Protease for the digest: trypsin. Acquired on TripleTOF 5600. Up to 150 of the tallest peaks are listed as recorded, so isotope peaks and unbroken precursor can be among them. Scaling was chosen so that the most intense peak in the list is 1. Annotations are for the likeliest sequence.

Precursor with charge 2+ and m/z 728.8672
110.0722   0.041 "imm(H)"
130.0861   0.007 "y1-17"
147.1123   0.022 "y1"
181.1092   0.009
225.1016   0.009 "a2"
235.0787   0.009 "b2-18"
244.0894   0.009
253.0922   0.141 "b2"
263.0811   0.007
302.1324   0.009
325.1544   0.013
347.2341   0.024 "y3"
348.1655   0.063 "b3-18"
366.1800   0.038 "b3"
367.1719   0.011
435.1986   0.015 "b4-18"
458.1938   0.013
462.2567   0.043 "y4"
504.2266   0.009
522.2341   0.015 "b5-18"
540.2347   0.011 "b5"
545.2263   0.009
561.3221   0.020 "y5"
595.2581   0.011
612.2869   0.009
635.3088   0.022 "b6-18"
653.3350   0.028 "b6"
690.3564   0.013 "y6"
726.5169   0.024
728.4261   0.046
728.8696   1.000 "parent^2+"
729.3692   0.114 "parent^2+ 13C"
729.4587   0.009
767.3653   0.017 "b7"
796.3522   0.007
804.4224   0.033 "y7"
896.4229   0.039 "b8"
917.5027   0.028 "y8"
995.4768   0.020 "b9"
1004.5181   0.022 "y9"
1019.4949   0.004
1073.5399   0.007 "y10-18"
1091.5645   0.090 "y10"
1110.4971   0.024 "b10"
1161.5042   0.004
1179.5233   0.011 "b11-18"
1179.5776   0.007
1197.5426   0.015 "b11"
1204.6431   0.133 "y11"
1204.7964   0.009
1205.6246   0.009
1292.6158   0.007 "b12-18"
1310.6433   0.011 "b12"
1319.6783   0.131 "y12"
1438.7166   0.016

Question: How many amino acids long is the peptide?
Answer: 13 residues long.

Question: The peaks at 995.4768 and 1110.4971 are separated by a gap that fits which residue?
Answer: The residue matching the gap of 115.0203 is aspartate (D), residue mass 115.0269.

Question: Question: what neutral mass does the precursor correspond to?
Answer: Neutral mass: 1455.720 Da; formula: (m/z − 1.00728) × 2.

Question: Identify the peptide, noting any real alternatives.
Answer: HDISSINEVDSLK [0.99]

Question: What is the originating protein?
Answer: Sporulation-specific protein (At1g22060, F4HZS8), residues 236 to 248; number of other genes with the same peptide: 3.